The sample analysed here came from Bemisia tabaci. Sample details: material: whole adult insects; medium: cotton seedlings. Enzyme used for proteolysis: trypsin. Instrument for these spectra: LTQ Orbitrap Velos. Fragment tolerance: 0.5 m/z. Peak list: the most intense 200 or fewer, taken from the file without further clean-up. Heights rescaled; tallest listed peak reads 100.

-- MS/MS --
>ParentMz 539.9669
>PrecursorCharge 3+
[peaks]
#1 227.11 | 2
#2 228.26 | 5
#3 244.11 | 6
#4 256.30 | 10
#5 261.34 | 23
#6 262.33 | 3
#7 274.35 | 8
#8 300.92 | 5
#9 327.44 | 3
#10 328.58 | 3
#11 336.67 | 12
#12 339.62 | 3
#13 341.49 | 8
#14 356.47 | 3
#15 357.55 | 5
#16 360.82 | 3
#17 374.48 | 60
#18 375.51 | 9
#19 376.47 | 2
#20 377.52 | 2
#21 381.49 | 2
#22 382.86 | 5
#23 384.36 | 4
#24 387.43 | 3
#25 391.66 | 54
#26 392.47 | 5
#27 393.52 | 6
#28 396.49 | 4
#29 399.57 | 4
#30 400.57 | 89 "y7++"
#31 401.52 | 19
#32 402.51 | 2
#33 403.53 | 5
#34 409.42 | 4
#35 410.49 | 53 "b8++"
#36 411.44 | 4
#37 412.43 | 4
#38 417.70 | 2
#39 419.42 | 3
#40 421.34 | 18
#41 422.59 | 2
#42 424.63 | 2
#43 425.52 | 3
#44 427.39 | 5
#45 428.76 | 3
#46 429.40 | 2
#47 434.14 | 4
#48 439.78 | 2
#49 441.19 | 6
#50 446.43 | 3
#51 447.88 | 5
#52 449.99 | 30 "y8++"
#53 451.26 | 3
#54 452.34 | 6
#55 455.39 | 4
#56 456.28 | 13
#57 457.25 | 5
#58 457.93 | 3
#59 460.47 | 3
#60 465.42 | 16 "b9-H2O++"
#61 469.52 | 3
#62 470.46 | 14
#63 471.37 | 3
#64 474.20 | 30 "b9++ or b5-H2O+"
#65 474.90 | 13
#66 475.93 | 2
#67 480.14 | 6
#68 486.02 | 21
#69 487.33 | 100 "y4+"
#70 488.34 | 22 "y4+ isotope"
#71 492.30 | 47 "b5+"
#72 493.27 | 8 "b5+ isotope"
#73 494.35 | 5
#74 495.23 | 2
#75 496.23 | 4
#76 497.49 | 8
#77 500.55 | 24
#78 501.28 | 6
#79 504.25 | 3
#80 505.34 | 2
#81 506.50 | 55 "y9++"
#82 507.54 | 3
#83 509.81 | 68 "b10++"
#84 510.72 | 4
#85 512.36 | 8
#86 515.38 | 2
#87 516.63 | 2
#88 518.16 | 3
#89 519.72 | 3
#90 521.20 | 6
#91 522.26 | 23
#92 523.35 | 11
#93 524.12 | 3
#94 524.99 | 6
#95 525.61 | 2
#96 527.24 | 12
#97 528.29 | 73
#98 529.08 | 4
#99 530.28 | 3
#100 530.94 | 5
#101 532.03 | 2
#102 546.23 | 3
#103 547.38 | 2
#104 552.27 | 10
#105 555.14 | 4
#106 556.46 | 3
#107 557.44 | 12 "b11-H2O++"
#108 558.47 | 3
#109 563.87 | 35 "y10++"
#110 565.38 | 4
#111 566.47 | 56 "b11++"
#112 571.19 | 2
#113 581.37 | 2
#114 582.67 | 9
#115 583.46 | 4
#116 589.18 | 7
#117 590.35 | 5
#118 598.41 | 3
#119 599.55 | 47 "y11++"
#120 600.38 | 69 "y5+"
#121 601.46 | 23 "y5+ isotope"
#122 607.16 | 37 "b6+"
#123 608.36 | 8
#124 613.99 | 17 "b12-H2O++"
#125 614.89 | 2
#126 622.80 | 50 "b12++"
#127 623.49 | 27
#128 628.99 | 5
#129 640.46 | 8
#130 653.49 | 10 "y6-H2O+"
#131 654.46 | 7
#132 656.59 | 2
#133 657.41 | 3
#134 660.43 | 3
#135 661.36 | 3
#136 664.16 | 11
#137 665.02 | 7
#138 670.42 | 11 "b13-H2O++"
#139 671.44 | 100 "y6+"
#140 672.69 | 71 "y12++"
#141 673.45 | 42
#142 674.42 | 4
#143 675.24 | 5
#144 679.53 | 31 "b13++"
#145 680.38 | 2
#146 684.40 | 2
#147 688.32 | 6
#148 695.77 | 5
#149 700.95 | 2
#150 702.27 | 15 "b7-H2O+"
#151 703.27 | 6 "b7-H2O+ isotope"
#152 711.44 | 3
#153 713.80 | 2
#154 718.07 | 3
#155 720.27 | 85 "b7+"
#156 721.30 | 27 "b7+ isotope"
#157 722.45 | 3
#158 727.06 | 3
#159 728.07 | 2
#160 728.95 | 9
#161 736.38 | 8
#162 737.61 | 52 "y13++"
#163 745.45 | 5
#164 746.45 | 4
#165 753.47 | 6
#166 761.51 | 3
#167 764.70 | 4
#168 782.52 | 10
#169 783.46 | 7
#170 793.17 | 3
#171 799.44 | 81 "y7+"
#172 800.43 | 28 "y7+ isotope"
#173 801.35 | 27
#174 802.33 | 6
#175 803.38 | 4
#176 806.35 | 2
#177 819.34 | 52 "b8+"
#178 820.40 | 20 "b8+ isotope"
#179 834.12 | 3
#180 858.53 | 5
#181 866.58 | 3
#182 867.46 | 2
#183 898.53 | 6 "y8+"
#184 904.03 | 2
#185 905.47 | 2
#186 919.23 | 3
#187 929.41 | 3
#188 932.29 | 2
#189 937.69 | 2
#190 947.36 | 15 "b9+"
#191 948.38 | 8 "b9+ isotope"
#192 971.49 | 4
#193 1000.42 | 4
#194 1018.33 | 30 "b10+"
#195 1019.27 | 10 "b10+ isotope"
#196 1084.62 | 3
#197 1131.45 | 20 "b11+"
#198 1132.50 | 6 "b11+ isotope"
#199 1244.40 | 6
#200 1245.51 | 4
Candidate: GSEFADLVQAIILNK
Assignment confidence: confident
Monoisotopic mass: 1616.8774 Da
Error: +0.9 ppm
Intensity explained: 59%
Backbone bonds with an ion: 12 of 14
From protein: 3-hydroxyacyl-CoA dehydrogenase type-2 (BEMITA_LOCUS2144, A0A9P0A2A0)
Location: 224-238
Organism: Bemisia tabaci
Observed mass: 1616.879 Da
Residues whose order the peaks leave open: G1-S2, N14-K15